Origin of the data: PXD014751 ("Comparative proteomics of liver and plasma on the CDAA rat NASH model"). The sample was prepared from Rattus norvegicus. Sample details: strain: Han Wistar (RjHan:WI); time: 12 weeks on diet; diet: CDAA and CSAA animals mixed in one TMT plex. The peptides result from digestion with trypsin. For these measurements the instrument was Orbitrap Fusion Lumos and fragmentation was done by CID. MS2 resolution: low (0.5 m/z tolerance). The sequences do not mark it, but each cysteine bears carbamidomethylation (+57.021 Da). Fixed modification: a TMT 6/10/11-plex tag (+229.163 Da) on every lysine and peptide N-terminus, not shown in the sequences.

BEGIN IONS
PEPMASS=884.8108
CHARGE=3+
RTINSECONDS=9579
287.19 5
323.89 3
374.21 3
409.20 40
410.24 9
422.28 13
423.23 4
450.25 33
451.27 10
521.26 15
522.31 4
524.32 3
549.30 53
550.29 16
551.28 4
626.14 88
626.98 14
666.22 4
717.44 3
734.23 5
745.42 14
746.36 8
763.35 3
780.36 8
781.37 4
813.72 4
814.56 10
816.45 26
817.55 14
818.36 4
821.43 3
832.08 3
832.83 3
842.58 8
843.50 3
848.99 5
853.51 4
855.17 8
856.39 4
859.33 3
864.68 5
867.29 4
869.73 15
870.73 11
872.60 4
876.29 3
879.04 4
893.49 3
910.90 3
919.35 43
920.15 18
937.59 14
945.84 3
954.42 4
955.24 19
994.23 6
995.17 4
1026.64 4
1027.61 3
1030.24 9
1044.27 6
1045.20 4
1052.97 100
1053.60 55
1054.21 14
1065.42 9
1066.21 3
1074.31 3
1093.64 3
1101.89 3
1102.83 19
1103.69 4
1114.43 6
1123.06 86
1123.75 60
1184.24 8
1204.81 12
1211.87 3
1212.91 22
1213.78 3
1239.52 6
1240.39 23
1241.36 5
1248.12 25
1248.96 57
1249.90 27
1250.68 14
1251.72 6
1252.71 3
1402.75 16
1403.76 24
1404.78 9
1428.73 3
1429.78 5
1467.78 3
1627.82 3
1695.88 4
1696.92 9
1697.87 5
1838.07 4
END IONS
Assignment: GYVPVAPICTDKINAADYAR [confident]
Cleavages seen: 12 of 19; Observed mass: 2651.411 Da; Order not fixed by the main ion series: P4-V5, P7-I8, C9-D11, Y18-R20
Matched peaks:
y3	409.20
y4	524.32
y6	666.22
y7	780.36
y8	893.49
y9	1250.68
y9++	626.14
y14++	919.35
y15++	954.42
y17++	1052.97
b1	287.19
b2	450.25
b3	549.30
b5	745.42
b6	816.45
b8	1026.64
b11	1402.75
b14++	994.23
b16++	1065.42
b17++	1123.06
y7-NH3	763.35
a2	422.28
a3	521.26
a5	717.44
y3 isotope	410.24
b2 isotope	451.27
b3 isotope	550.29
b5 isotope	746.36
y7 isotope	781.37
b6 isotope	817.55
y9 isotope	1251.72